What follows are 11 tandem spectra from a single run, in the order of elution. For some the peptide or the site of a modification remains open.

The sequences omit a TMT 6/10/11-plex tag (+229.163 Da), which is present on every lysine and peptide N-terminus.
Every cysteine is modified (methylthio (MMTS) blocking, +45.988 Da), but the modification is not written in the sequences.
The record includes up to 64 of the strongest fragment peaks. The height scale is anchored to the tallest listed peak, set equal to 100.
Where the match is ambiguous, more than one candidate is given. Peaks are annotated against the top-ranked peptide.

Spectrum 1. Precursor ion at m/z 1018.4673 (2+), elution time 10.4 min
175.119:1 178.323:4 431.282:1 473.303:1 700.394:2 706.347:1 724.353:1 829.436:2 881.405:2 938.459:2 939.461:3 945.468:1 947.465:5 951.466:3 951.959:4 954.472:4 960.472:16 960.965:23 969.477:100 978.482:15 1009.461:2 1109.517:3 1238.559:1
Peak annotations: y1 (175.119) | y8 (706.347) | y12 (1109.517) | y13 (1238.559) | b2 (473.303) | b5-H3PO4 (700.394) | b6-H3PO4 (829.436) | b13-H3PO4++ (724.353) | p-H3PO4++ (969.477) | p-H2O++ (1009.461)
Hits:
1. SRTGS(ph)ESSQTGASATSGR | 50%
2. SRT(ph)GSESSQTGASATSGR | 30%
3. S(ph)RTGSESSQTGASATSGR | 5%
Same sequence; the site is what is uncertain.

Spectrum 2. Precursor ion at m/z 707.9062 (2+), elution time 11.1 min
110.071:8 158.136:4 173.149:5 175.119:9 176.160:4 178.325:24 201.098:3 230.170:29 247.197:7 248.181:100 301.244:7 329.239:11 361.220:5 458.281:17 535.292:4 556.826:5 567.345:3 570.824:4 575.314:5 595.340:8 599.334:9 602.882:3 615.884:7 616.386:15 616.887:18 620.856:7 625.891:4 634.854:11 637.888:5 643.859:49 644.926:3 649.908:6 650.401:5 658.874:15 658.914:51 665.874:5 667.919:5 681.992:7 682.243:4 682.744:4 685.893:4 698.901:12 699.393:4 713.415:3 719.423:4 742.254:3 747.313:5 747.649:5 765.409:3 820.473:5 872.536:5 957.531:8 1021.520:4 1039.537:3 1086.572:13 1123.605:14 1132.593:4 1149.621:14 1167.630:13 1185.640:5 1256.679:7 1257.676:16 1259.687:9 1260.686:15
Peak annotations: y5 (719.423) | y6 (820.473) | y7 (957.531) | y8 (1086.572) | b1 (329.239) | b2 (458.281) | b3 (595.340) | b8 (1039.537) | b5-H2O (765.409) | b8-H2O (1021.520) | a1 (301.244) | a3 (567.345) | p-H2O++ (698.901) | p-NH3++ (699.393) | imm(H) (110.071) | tag ion (230.170)
Hits:
1. VEHTSQGAK | 99%

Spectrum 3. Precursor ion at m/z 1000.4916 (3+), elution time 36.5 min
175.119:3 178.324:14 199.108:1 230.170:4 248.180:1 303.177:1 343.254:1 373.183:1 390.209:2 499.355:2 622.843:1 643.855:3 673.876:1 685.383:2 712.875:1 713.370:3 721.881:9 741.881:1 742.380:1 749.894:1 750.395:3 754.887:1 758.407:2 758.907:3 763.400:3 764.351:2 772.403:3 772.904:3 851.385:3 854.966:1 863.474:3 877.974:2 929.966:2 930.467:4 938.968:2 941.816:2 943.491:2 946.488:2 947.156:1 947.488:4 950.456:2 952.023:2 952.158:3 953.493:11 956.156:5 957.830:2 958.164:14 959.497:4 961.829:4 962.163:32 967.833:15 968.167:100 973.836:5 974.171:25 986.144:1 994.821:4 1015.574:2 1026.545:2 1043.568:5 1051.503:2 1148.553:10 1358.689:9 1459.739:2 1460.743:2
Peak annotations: y1 (175.119) | y3 (390.209) | y7 (764.351) | y8 (851.385) | y9 (950.456) | y10 (1051.503) | y11 (1148.553) | y13 (1358.689) | y14 (1459.739) | b1 (343.254) | b2 (499.355) | b7 (1043.568) | b9++ (643.855) | y3-NH3 (373.183) | y18-H3PO4++ (929.966) | b7-NH3 (1026.545) | b11-H3PO4++ (721.881) | b12-H3PO4++ (772.403) | a7 (1015.574) | p-H3PO4+++ (967.833) | p-NH3+++ (994.821) | tag ion (230.170) | b12-H3PO4++ iso1 (772.904) | y18-H3PO4++ iso1 (930.467) | y14 iso1 (1460.743)
Hits:
1. LREQGTESRSS(ph)TPLPTVSSSAENTR | 55%
2. LREQGTESRS(ph)STPLPTVSSSAENTR | 35%
Same sequence; the site is what is uncertain.

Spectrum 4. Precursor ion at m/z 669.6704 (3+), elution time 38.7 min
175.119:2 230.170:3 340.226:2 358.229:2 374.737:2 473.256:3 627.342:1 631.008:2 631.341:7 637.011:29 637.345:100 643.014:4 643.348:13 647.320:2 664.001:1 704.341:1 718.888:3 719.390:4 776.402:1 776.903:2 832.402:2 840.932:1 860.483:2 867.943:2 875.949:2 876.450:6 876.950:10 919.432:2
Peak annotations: y1 (175.119) | y3++ (340.226) | b1 (358.229) | b2 (473.256) | b4 (647.320) | b5 (704.341) | b6 (832.402) | b7 (919.432) | y4-H3PO4++ (374.737) | y11-H3PO4++ (718.888) | y12-H3PO4++ (776.402) | p-H3PO4+++ (637.011) | p-NH3+++ (664.001) | tag ion (230.170) | y11-H3PO4++ iso1 (719.390) | y12-H3PO4++ iso1 (776.903)
Hits:
1. QDSSGQSLES(ph)FKR | 98%

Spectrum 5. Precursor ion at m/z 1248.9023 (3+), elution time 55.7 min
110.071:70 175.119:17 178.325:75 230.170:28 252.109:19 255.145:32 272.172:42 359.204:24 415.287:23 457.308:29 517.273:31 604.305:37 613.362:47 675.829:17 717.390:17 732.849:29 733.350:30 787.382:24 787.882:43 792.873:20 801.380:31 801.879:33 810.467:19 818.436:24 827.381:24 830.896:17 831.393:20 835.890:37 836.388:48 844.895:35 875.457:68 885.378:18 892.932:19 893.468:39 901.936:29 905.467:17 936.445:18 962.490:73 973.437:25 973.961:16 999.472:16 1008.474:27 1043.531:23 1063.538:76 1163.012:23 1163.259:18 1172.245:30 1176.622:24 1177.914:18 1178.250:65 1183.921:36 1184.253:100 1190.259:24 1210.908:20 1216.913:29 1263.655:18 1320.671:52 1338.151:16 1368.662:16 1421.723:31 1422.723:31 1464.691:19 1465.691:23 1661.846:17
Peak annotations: y1 (175.119) | y2 (272.172) | y3 (359.204) | y5 (517.273) | y6 (604.305) | y7 (717.390) | y8 (818.436) | y9 (905.467) | y10 (962.490) | y11 (1063.538) | y12 (1176.622) | y13 (1263.655) | y14 (1320.671) | y15 (1421.723) | b2 (457.308) | b6 (973.437) | y2-NH3 (255.145) | b4-H3PO4 (613.362) | b6-H3PO4 (875.457) | b11-H3PO4++ (675.829) | b12-H3PO4 (1464.691) | b12-H3PO4++ (732.849) | b13-H3PO4++ (801.380) | b14-H3PO4++ (844.895) | b14-NH3++ (885.378) | internal NH (252.109) | imm(H) (110.071) | tag ion (230.170) | b12-H3PO4++ iso1 (733.350) | b13-H3PO4++ iso1 (801.879) | y15 iso1 (1422.723) | b12-H3PO4 iso1 (1465.691)
Hits:
1. ARSS(ph)FDSSTAENHSLSGS(ph)LTGSLTGSTLSSASPR | 30%
2. ARSS(ph)FDSSTAENHSLS(ph)GSLTGSLTGSTLSSASPR | 20%
3. ARS(ph)SFDSSTAENHSLSGS(ph)LTGSLTGSTLSSASPR | 10%
4. ARS(ph)SFDSSTAENHSLS(ph)GSLTGSLTGSTLSSASPR | 10%
Same sequence; the site is what is uncertain.

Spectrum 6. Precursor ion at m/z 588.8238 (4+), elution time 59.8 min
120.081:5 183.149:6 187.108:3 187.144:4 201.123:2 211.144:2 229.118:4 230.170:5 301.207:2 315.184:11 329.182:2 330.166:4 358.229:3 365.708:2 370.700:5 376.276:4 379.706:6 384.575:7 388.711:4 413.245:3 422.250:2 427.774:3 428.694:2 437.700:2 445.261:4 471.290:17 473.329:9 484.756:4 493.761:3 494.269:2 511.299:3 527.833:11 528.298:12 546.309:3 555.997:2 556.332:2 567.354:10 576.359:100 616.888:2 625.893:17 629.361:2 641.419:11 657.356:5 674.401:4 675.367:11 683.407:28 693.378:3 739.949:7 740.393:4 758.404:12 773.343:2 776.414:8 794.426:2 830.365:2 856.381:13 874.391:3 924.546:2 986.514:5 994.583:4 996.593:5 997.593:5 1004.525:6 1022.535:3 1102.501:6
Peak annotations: y1 (376.276) | y2 (473.329) | y4 (641.419) | y6++ (427.774) | y7++ (471.290) | y8++ (527.833) | y9++ (576.359) | y9+++ (384.575) | y10++ (625.893) | y11++ (683.407) | y12++ (739.949) | b1 (301.207) | b2 (358.229) | b3 (445.261) | b5 (773.343) | b6 (874.391) | b8 (1102.501) | y7-NH3 (924.546) | y9-H2O++ (567.354) | y10-H2O++ (616.888) | y11-H2O++ (674.401) | b4-H3PO4 (528.298) | b5-H3PO4 (675.367) | b6-H3PO4 (776.414) | b6-H2O (856.381) | b8-H3PO4 (1004.525) | internal PI-CO (183.149) | internal IS (201.123) | internal PI (211.144) | internal ID (229.118) | internal TID (330.166) | internal RPAP (422.250) | internal PISGR (511.299) | imm(F) (120.081) | tag ion (230.170)
Hits:
1. AGST(ph)FTIDVPISGRPAPK | 65%
2. AGSTFT(ph)IDVPISGRPAPK | 25%
3. AGS(ph)TFTIDVPISGRPAPK | 10%
Same sequence; the site is what is uncertain.

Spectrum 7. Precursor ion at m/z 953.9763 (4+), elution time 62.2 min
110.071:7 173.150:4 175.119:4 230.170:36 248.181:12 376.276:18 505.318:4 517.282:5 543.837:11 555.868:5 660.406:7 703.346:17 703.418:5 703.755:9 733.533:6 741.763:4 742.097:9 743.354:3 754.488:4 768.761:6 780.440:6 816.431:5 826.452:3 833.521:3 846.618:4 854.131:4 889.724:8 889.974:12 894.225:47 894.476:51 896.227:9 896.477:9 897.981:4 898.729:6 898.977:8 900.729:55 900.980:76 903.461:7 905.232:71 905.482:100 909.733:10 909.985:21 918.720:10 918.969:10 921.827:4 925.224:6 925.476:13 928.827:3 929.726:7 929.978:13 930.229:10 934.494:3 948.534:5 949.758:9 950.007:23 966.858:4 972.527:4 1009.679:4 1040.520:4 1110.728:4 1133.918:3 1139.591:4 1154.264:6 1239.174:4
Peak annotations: y1 (376.276) | y2 (733.533) | y3 (846.618) | y4 (1009.679) | y5 (1110.728) | y5++ (555.868) | b3 (517.282) | b5 (703.346) | b6 (816.431) | b7 (903.461) | b8 (1040.520) | imm(H) (110.071) | tag ion (230.170)
Hits:
1. TGEADLSHTS(ph)SDDESRAGT(ph)PSLVTYLKK | 10%
2. TGEADLSHT(ph)SSDDESRAGT(ph)PSLVTYLKK | 10%
3. TGEADLSHTSS(ph)DDESRAGT(ph)PSLVTYLKK | 5%
4. TGEADLSHTS(ph)S(ph)DDESRAGTPSLVTYLKK | 5%
Same sequence; the site is what is uncertain.

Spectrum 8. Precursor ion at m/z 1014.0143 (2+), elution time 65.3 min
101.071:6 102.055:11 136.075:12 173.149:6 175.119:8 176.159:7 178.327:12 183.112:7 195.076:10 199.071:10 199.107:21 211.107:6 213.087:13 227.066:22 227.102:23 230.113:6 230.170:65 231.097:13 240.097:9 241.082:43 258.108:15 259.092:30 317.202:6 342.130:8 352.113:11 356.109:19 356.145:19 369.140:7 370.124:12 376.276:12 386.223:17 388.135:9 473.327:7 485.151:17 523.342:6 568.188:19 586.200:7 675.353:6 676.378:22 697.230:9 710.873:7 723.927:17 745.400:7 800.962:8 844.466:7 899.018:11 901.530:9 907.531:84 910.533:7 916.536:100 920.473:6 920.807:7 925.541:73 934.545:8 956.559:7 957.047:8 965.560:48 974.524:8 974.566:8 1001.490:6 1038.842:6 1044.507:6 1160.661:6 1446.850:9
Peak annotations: y1 (175.119) | y6 (676.378) | b1 (317.202) | y7-H3PO4 (745.400) | y8-H3PO4 (844.466) | b2-H3PO4 (386.223) | tag ion (230.170)
Hits:
1. SS(ph)PFKVS(ph)PLSFGR | 85%

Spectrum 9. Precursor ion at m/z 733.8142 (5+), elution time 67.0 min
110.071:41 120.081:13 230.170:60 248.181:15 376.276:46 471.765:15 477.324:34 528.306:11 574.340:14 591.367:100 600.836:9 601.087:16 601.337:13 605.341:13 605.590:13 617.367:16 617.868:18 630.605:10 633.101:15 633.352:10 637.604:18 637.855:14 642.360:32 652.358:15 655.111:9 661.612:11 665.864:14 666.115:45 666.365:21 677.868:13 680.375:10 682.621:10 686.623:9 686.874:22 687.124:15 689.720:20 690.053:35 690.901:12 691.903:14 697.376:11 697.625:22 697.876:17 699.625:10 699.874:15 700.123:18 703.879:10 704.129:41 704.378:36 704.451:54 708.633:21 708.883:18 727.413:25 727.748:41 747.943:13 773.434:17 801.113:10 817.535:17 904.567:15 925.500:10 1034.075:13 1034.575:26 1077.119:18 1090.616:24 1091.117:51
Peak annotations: y1 (376.276) | y2 (477.324) | y3 (591.367) | y4 (704.451) | y5 (817.535) | y6 (904.567) | b6++ (471.765) | b7++ (528.306) | b9++ (642.360) | b16++ (1034.075) | b16+++ (689.720) | b17++ (1090.616) | b17+++ (727.413) | y3-NH3 (574.340) | b6-NH3 (925.500) | b9-H2O++ (633.352) | imm(H) (110.071) | tag ion (230.170) | b16+++ iso1 (690.053) | b17+++ iso1 (727.748) | b16++ iso1 (1034.575) | b17++ iso1 (1091.117)
Hits:
1. RVAEQELLDASERVQLLHTQNTSLINTK | 90%

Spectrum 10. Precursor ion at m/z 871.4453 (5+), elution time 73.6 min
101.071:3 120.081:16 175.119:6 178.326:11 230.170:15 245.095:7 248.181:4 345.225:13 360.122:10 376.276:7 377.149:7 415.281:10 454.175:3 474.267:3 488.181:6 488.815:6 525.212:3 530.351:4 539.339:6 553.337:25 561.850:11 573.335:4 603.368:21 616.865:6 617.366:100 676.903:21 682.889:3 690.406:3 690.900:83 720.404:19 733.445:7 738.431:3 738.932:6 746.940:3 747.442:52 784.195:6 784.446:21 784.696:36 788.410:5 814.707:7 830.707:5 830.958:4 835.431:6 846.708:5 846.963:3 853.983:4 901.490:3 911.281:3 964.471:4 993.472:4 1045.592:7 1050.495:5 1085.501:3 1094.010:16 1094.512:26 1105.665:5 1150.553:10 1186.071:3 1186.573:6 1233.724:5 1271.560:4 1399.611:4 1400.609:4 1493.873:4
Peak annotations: y1 (175.119) | y3 (345.225) | y4 (474.267) | y5 (573.335) | y6 (720.404) | y7 (835.431) | y8 (964.471) | b3++ (415.281) | b4++ (488.815) | b5 (1105.665) | b5++ (553.337) | b6 (1233.724) | b6++ (617.366) | b7++ (690.900) | b8 (1493.873) | b8++ (747.442) | b8-H2O++ (738.431) | b8-NH3++ (738.932) | internal PM(ox) (245.095) | imm(Q) (101.071) | imm(F) (120.081) | tag ion (230.170)
Hits:
1. KIEFEQFLPM(ox)M(ox)QAISNNKDQGGYEDFVEGLR | 90%

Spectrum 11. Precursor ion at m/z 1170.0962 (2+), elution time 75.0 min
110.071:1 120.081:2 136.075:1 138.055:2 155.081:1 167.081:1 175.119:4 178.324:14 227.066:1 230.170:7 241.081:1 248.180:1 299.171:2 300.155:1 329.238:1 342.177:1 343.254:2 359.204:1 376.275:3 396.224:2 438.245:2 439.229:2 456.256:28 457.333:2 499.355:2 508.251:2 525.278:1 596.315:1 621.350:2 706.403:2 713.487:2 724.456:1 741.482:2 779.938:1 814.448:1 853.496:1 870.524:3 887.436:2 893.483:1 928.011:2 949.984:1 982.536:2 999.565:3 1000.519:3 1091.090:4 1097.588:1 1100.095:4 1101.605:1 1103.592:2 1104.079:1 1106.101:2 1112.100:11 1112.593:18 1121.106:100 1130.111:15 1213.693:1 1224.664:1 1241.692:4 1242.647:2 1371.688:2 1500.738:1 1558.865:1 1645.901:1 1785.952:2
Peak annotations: y1 (175.119) | y3 (359.204) | y4 (456.256) | b1 (343.254) | b2 (499.355) | b4 (741.482) | b5 (870.524) | b6 (999.565) | b8 (1241.692) | b10++ (706.403) | b11 (1558.865) | b11++ (779.938) | b12 (1645.901) | y3-NH3 (342.177) | y4-H2O (438.245) | y4-NH3 (439.229) | y5-H3PO4 (525.278) | y6-H3PO4 (596.315) | y9-H3PO4 (887.436) | y10-H3PO4 (1000.519) | y12-H3PO4 (1242.647) | y13-H3PO4 (1371.688) | y14-H3PO4 (1500.738) | y17-H3PO4++ (949.984) | b4-NH3 (724.456) | b5-NH3 (853.496) | b6-NH3 (982.536) | b8-NH3 (1224.664) | b12-H2O++ (814.448) | b14-H3PO4 (1785.952) | b14-H3PO4++ (893.483) | a4 (713.487) | a8 (1213.693) | p-H3PO4++ (1121.106) | internal ELG (300.155) | imm(F) (120.081) | tag ion (230.170)
Hits:
1. LRLEEELELGFSAS(ph)PPSR | 99%

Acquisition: The specimen is from Mus musculus. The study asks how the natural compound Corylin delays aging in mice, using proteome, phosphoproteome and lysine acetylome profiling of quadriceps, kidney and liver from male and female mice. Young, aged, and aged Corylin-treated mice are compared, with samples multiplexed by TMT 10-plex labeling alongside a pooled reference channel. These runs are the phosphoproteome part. Sample conditions: strain: C57BL/6J; material: quadriceps muscle; extract: TiO2 phosphopeptide enrichment (acetyl-lysine flow-through); sex: male; mixed groups: young, aged, aged + Corylin, pooled reference. Protease for the digest: trypsin. MS instrument: Orbitrap Fusion Lumos.